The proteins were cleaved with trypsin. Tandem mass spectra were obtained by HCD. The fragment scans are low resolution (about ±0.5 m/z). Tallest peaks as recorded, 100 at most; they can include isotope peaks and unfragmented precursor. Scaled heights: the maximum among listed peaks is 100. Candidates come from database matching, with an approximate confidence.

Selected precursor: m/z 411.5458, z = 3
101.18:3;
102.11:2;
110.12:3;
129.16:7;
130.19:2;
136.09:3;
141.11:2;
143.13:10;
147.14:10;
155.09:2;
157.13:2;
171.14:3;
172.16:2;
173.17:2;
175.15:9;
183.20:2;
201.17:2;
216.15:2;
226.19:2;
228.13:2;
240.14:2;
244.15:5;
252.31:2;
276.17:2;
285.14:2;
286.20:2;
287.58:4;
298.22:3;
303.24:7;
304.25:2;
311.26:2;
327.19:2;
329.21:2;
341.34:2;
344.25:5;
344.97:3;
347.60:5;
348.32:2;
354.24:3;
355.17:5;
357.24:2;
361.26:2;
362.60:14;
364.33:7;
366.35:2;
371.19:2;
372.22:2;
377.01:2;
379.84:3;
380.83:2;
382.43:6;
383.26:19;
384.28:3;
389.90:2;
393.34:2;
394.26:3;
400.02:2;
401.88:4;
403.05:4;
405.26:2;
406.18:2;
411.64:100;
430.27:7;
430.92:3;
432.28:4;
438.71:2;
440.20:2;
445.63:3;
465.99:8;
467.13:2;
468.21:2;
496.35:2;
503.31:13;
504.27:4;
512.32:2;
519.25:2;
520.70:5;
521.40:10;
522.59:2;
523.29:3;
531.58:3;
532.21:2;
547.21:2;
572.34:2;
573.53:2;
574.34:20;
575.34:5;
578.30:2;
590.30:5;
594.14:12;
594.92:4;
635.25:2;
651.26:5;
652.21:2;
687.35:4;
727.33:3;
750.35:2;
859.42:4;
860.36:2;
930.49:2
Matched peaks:
  574.34 y(5)
  503.31 y(4)
  175.15 y(1)
  575.34 y(5) isotope
  344.25 y(6)++
  401.88 y(7)++
  687.35 y(6)
  504.27 y(4) isotope
  216.15 b(5)++
Best candidate: TKGSGDLAEQAR
Estimated probability: 95%
Modified residues: none | Precursor mass error: -0.1 ppm | Matched intensity: 14% | Backbone bonds with an ion: 5 of 11 | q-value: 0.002